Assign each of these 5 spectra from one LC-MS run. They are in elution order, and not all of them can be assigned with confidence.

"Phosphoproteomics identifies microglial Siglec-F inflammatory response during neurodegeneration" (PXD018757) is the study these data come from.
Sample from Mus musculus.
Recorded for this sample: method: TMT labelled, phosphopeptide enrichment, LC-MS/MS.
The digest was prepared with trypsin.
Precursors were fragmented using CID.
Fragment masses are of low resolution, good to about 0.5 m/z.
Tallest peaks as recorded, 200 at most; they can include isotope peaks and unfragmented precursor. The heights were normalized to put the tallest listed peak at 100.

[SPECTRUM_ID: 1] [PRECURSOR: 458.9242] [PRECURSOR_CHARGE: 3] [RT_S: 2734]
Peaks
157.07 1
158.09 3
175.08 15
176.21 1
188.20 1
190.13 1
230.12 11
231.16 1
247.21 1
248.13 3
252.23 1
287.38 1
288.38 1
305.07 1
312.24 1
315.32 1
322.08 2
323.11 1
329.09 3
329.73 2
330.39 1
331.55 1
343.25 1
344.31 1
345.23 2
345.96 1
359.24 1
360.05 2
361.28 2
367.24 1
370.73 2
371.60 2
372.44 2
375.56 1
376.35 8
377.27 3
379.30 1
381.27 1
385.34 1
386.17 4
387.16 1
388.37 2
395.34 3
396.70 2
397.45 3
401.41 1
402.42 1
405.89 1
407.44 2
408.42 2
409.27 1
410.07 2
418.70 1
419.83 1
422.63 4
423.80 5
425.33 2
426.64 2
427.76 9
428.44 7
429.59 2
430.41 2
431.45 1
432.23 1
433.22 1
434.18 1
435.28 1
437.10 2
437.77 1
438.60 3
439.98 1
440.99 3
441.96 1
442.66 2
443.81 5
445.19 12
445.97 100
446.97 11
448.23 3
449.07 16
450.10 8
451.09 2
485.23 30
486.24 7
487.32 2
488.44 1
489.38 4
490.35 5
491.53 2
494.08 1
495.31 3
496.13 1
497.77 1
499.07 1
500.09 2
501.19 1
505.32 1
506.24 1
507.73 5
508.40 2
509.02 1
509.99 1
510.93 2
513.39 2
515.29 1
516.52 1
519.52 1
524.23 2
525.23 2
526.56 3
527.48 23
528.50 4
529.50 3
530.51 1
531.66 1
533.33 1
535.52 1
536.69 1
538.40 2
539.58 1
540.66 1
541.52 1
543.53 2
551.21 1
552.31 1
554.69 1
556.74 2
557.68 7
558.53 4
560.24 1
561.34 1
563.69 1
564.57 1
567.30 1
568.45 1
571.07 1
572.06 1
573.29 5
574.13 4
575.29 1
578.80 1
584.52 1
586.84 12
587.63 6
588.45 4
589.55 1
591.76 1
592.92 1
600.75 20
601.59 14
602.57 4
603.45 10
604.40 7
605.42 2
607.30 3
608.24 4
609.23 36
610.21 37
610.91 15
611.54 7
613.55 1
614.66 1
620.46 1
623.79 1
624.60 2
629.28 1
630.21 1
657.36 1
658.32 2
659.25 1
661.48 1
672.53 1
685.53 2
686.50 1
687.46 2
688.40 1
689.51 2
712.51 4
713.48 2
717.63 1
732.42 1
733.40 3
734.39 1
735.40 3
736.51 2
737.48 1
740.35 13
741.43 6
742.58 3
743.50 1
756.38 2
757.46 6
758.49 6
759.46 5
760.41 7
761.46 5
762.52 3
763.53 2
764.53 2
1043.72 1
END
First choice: (tmt)-MK(tmt)GDYFR
Confidence in the match: 75%
Matched peaks:
175.08,y1
485.23,y3
361.28,b1
445.97,b4²⁺
527.48,b5²⁺
600.75,b6²⁺
486.24,y3 M+1

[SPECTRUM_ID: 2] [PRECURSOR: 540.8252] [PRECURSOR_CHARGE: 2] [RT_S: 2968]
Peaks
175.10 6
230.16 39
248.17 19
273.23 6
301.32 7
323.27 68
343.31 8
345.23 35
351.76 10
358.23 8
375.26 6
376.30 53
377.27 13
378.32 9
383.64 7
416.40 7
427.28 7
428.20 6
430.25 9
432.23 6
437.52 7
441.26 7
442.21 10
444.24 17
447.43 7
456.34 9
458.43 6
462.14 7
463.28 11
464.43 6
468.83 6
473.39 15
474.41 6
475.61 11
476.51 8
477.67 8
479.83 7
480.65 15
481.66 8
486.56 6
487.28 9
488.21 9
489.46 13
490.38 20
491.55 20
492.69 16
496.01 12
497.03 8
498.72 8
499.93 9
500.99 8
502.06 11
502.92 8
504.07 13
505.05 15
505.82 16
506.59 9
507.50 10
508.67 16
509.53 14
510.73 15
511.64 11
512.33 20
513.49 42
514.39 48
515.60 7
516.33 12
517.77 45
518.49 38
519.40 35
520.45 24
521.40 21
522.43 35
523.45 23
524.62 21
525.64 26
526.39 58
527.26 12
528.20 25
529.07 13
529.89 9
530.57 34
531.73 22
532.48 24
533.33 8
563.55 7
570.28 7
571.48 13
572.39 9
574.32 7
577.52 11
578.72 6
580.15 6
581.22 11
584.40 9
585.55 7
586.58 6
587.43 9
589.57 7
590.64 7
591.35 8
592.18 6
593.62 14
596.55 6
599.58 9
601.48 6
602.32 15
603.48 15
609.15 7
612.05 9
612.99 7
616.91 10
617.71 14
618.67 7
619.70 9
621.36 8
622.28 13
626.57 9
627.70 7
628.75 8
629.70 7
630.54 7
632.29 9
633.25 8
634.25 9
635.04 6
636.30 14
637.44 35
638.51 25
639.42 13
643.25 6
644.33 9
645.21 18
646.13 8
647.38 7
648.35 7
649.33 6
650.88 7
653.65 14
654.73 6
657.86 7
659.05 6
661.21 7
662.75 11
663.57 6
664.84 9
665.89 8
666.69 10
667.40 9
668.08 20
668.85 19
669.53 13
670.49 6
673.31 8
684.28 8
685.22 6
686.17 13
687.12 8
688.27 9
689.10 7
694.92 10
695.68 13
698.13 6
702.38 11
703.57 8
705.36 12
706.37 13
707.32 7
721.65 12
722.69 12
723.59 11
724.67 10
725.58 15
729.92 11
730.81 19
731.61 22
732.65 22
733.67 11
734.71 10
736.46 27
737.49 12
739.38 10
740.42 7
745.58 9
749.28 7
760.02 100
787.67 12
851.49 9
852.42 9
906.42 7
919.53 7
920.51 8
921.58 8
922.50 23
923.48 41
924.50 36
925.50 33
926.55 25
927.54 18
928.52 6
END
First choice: no peptide assigned

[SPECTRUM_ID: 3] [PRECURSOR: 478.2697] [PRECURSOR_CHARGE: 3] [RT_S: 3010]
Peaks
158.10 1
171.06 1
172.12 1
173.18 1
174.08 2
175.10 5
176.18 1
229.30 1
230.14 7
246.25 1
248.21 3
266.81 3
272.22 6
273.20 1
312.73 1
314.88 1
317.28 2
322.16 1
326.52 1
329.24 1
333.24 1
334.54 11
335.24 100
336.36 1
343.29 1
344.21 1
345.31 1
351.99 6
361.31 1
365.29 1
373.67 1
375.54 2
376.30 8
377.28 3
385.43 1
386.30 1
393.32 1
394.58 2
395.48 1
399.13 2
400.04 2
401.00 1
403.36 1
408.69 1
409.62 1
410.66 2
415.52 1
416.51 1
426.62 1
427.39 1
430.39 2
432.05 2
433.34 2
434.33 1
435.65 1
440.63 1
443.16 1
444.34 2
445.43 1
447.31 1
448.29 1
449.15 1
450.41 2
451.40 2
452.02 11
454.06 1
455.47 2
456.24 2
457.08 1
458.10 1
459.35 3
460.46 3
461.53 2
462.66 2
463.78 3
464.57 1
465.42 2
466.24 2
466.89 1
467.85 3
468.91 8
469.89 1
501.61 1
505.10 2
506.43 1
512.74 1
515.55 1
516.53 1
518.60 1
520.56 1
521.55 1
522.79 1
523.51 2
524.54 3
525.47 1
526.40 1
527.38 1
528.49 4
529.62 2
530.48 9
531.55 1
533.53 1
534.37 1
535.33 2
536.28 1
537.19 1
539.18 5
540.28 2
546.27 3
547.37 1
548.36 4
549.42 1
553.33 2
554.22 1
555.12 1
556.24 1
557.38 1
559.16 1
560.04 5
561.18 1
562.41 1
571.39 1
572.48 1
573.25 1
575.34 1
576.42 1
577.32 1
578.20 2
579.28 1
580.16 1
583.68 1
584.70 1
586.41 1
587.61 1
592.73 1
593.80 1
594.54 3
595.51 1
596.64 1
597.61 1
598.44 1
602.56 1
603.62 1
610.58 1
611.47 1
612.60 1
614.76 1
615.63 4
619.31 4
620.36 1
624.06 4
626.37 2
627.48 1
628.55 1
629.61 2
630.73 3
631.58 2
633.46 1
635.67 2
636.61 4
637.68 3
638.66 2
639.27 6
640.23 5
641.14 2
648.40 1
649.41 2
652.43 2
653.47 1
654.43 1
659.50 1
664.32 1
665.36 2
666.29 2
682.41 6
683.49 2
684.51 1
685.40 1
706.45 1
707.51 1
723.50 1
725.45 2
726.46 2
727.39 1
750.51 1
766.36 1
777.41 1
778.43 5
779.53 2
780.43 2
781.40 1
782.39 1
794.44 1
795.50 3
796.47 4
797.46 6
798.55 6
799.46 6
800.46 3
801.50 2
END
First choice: no reliable match

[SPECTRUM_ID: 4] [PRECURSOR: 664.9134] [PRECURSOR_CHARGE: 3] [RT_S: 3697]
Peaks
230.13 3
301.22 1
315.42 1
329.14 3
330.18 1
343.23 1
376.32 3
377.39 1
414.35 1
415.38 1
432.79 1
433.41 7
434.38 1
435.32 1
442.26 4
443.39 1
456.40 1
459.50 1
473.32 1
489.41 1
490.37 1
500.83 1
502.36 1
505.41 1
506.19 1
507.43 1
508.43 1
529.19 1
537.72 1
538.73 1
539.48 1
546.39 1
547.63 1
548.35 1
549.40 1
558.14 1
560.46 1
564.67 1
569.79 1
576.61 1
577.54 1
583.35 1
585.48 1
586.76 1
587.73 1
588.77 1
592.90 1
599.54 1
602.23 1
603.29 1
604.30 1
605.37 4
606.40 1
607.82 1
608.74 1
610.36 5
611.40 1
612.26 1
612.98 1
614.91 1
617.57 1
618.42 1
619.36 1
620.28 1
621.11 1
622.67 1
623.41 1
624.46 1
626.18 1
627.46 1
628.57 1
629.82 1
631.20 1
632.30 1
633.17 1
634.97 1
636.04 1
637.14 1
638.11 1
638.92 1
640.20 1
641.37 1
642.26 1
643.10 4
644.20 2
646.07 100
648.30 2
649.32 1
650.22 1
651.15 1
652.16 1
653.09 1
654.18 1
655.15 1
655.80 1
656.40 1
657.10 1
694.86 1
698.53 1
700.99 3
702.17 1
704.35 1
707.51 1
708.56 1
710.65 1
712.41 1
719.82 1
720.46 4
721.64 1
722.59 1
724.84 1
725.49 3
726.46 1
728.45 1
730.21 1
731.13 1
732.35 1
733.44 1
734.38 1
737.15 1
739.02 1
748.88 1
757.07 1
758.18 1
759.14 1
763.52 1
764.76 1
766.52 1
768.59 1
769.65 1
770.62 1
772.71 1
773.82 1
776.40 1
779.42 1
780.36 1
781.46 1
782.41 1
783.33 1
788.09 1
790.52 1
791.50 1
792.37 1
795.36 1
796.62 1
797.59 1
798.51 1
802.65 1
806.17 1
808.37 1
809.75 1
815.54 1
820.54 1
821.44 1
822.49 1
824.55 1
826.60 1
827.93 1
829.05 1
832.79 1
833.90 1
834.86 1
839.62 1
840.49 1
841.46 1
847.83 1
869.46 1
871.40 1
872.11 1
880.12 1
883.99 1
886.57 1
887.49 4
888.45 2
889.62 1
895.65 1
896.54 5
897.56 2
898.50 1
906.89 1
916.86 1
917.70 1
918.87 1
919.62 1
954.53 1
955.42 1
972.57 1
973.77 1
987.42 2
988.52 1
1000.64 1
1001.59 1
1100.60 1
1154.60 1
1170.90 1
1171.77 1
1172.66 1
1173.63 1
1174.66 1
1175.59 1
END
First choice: unassigned

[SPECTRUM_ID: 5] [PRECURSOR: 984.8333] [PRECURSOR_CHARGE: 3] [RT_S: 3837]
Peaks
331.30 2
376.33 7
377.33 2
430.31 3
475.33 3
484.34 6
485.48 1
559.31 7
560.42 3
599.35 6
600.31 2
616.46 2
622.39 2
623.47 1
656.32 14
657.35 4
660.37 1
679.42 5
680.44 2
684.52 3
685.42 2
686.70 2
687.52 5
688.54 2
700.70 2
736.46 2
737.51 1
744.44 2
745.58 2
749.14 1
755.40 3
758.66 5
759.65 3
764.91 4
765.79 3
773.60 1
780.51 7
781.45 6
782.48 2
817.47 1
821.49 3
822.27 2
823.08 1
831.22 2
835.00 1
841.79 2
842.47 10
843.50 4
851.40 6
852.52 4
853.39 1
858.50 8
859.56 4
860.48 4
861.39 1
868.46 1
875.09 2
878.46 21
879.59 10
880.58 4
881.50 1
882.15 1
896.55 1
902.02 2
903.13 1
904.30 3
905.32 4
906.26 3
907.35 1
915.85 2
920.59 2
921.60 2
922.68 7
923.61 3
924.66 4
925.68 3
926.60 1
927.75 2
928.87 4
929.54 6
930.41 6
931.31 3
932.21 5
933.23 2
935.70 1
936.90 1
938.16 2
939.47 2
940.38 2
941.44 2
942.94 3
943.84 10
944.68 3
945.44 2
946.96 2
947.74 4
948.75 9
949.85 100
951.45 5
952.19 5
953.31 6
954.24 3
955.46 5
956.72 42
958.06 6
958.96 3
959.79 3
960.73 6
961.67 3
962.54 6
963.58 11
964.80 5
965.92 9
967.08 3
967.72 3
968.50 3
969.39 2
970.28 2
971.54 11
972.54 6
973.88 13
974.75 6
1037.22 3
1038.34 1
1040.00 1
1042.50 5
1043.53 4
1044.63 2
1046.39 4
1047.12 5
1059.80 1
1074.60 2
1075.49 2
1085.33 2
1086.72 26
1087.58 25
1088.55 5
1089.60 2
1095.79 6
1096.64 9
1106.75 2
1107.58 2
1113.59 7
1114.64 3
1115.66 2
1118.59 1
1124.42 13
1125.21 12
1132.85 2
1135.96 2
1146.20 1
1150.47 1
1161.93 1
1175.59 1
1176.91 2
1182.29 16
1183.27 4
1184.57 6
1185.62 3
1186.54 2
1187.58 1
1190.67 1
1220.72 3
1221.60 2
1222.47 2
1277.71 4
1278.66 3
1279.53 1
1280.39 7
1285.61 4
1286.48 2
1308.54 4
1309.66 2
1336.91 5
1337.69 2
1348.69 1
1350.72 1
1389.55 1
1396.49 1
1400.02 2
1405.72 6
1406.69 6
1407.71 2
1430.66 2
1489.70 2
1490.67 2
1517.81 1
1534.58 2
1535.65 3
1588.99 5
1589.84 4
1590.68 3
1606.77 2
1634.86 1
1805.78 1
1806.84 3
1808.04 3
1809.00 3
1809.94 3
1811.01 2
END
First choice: not identified